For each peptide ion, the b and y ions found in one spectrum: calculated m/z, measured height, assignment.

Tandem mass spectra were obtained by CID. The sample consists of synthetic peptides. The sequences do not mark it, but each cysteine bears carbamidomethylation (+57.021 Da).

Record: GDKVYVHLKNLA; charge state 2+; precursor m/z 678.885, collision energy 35
> {"mz": 301.1506, "int": 8.0} b3
> {"mz": 317.1819, "int": 2.0} y3
> {"mz": 348.2136, "int": 1.0} y6²⁺
> {"mz": 397.7478, "int": 4.0} y7²⁺
> {"mz": 400.2191, "int": 14.0} b4
> {"mz": 445.2769, "int": 5.0} y4
> {"mz": 456.7505, "int": 1.0} b8²⁺
> {"mz": 479.2794, "int": 1.0} y8²⁺
> {"mz": 520.7980, "int": 10.0} b9²⁺
> {"mz": 528.8137, "int": 8.0} y9²⁺
> {"mz": 558.3610, "int": 7.0} y5
> {"mz": 563.2824, "int": 45.0} b5
> {"mz": 577.8195, "int": 8.0} b10²⁺
> {"mz": 592.8611, "int": 24.0} y10²⁺
> {"mz": 634.3615, "int": 100.0} b11²⁺
> {"mz": 650.3746, "int": 36.0} y11²⁺
> {"mz": 662.3508, "int": 22.0} b6
> {"mz": 695.4199, "int": 17.0} y6
> {"mz": 794.4883, "int": 7.0} y7
> {"mz": 799.4097, "int": 8.0} b7
> {"mz": 912.4938, "int": 7.0} b8
> {"mz": 957.5516, "int": 17.0} y8
> {"mz": 1040.5887, "int": 11.0} b9
> {"mz": 1056.6200, "int": 6.0} y9
> {"mz": 1154.6317, "int": 1.0} b10
> {"mz": 1184.7150, "int": 2.0} y10

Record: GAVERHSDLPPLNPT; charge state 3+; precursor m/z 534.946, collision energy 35
> {"mz": 217.1183, "int": 15.0} y2
> {"mz": 331.1612, "int": 2.0} y3
> {"mz": 426.7016, "int": 9.0} b8²⁺
> {"mz": 483.2436, "int": 16.0} b9²⁺
> {"mz": 636.8384, "int": 11.0} b12²⁺
> {"mz": 693.8599, "int": 100.0} b13²⁺
> {"mz": 742.3862, "int": 2.0} b14²⁺
> {"mz": 965.4799, "int": 5.0} b9

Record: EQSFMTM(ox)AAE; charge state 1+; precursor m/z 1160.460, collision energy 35
> {"mz": 538.2177, "int": 16.5} y5
> {"mz": 623.2494, "int": 2.2} b5
> {"mz": 669.2582, "int": 18.7} y6
> {"mz": 724.2971, "int": 8.8} b6
> {"mz": 816.3267, "int": 19.8} y7
> {"mz": 871.3325, "int": 25.3} b7
> {"mz": 903.3586, "int": 23.1} y8
> {"mz": 942.3696, "int": 47.2} b8
> {"mz": 1013.4067, "int": 100.0} b9
> {"mz": 1031.4172, "int": 4.4} y9